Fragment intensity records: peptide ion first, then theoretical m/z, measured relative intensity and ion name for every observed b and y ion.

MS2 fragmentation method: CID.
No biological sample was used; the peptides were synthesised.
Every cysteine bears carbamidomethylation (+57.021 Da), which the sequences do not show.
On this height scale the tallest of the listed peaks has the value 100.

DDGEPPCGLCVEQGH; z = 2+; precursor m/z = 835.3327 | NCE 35
288.083 1 b3
341.157 1 y3
417.125 1 b4
450.206 1 y8++
470.199 1 y4
514.178 1 b5
530.221 1 y9++
569.268 1 y5
578.747 1 y10++
611.231 1 b6
627.274 100 y11++
691.795 1 y12++
720.306 4 y13++
729.298 4 y6
771.261 8 b7
777.819 4 y14++
828.283 1 b8
842.383 1 y7
899.404 3 y8
941.367 2 b9
1059.435 1 y9
1101.398 1 b10
1156.487 2 y10
1200.466 1 b11
1253.540 10 y11
1329.509 1 b12
1382.583 1 y12
1439.604 1 y13
1457.567 1 b13
1514.589 1 b14

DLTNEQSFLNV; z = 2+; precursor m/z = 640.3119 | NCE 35
229.118 8 b2
232.129 42 y2
330.166 9 b3
345.213 53 y3
444.209 7 b4
492.282 29 y4
573.251 100 b5
579.314 94 y5
701.310 94 b6
707.372 57 y6
788.342 26 b7
836.415 8 y7
935.411 36 b8
950.458 16 y8
1048.495 88 b9
1051.505 7 y9
1162.537 17 b10
1164.589 13 y10

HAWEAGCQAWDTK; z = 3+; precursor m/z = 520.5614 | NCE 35
147.113 1 y1
182.097 1 y3++
198.095 1 b3++
209.103 2 b2
248.160 17 y2
262.616 1 b4++
275.137 1 y4++
298.135 4 b5++
310.656 4 y5++
326.646 15 b6++
363.187 38 y3
374.685 19 y6++
395.183 3 b3
406.661 48 b7++
454.700 20 y7++
470.690 37 b8++
483.211 30 y8++
506.209 100 b9++
524.225 3 b4
549.267 65 y4
583.251 7 y10++
595.262 31 b5
599.248 43 b10++
620.304 53 y5
652.284 22 b6
656.762 19 b11++
676.290 3 y11++
707.286 29 b12++
711.809 1 y12++
748.362 38 y6
812.314 12 b7
908.393 3 y7
940.373 6 b8
965.415 4 y8
1011.410 5 b9
1036.452 1 y9
1197.489 1 b10

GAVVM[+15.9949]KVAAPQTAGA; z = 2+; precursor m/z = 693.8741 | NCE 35
218.114 1 y3
228.134 1 b3
319.161 2 y4
327.203 2 b4
351.204 1 b7++
422.241 1 b9++
447.220 1 y5
457.259 1 y10++
474.238 3 b5
530.776 1 y11++
544.273 96 y6
580.311 5 y12++
585.321 5 b12++
602.333 3 b6
615.310 59 y7
620.840 16 b13++
649.350 16 b14++
665.363 2 y14++
686.347 3 y8
701.401 8 b7
772.439 63 b8
785.415 3 y9
843.476 100 b9
913.510 3 y10
940.528 1 b10
1060.546 3 y11
1068.587 3 b11
1159.614 1 y12
1169.635 1 b12
1240.672 1 b13

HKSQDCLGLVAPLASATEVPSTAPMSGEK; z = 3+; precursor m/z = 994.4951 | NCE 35
276.128 1 y5++
276.155 1 y2
333.177 1 y3
353.193 1 b3
360.173 1 y7++
420.209 2 y4
435.200 1 b7++
454.213 1 y9++
481.252 1 b4
520.253 1 b9++
551.249 1 y5
552.274 1 y11++
569.787 2 b10++
596.279 2 b5
605.306 5 b11++
648.302 21 y6
667.319 1 y13++
702.837 1 y14++
710.374 5 b13++
719.339 6 y7
745.893 13 b14++
746.353 13 y15++
756.309 2 b6
781.872 1 y16++
789.409 9 b15++
820.387 3 y8
824.927 20 b16++
838.414 1 y17++
869.393 3 b7
886.940 12 y18++
907.419 5 y9
922.459 9 y19++
926.415 4 b8
939.973 59 b18++
971.993 6 y20++
1004.472 100 y10
1028.535 1 y21++
1038.033 4 b20++
1039.499 6 b9
1057.046 1 y22++
1081.549 3 b21++
1103.540 26 y11
1138.567 16 b10
1193.603 1 y24++
1209.604 20 b11
1232.583 11 y12
1251.117 1 y25++
1281.638 2 b25++
1306.657 1 b12
1315.146 1 y26++
1333.630 18 y13
1353.665 1 b27++
1404.667 4 y14
1419.741 2 b13
1490.778 2 b14
1491.700 6 y15
1562.737 2 y16
1648.848 1 b16
1772.874 3 y18
1843.911 1 y19
1878.938 1 b18
1942.979 1 y20
1978.006 1 b19

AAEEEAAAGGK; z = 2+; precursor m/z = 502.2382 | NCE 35
143.081 4 b2
147.113 3 y1
202.119 2 y5++
204.134 8 y2
261.156 40 y3
272.124 30 b3
302.158 5 y7++
332.193 40 y4
401.167 34 b4
403.230 93 y5
431.201 76 y9++
466.720 80 y10++
474.267 100 y6
530.209 31 b5
601.246 72 b6
603.310 49 y7
672.284 29 b7
732.352 66 y8
743.321 32 b8
800.342 17 b9
857.364 13 b10
861.395 53 y9
932.432 5 y10